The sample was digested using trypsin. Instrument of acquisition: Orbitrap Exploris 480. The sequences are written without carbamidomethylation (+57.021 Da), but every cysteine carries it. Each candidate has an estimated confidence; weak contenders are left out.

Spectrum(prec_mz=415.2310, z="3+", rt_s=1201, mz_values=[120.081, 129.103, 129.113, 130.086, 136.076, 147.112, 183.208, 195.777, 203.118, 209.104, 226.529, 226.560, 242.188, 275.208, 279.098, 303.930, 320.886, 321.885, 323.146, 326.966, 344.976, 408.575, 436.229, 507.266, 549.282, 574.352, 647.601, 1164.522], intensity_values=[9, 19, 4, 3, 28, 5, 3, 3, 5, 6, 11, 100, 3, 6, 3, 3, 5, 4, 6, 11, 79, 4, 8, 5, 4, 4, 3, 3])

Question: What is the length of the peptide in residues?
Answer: 11 residues.

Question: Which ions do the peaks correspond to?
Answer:
- y1, 147.112
- y2, 275.208
- y5, 574.352
- b2, 209.104
- b3, 323.146
- b4, 436.229
- b5, 507.266
- b10(2+), 549.282
- y1-H2O, 129.103
- y1-NH3, 130.086
- imm. Y, 136.076

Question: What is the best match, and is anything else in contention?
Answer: {"AHNLAYDAIKK": "very strong, 99%"}

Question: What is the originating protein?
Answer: Beta-glucosidase/6-phospho-beta-glucosidase/beta-galactosidase (SAMN02745226_00405, A0A1M7S144), residues 230 to 240.

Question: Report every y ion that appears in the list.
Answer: y1, y2 and y5.

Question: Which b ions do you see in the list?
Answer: b2, b3, b4, b5 and b10.

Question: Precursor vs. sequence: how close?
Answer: The theoretical value, m/z 415.2313, yields a relative error of -0.7 ppm.